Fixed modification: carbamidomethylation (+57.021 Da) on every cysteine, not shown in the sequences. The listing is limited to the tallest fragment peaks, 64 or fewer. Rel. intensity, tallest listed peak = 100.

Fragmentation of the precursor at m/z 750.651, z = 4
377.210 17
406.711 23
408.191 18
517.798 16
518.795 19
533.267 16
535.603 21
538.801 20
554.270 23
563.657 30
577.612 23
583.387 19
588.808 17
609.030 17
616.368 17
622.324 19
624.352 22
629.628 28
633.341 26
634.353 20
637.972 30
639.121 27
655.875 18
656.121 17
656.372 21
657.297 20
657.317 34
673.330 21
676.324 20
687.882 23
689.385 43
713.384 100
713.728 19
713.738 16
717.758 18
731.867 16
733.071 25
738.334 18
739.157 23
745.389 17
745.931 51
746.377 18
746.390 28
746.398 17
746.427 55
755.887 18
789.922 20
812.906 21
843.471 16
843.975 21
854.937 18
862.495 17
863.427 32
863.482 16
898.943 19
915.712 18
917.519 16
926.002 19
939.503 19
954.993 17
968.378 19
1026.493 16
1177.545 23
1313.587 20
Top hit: YTDLRVDPSEHPVLLTEAPLNPRPNR, probability 0.60; else something else, probability 0.40
Observed mass: 2998.575 Da
Marked peaks:
y(6)^2+ 377.21
y(9)^2+ 517.80
b(11)^2+ 657.32
y(12)^2+ 689.39
y(13)^2+ 745.93
b(13)-H2O^2+ 746.38
parent-NH3^4+ 746.39
y(15)^2+ 843.98
b(7) 863.43

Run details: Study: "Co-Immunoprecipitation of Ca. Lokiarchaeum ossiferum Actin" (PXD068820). Taxonomy: Candidatus Lokiarchaeum ossiferum. Recorded for this sample: material: formaldehyde-crosslinked cell lysate; treatment: anti-Lokiactin antibody pull-down; extract: immunoprecipitation, on-bead digest. Protein cleavage by trypsin. Note that the instrument was timsTOF HT.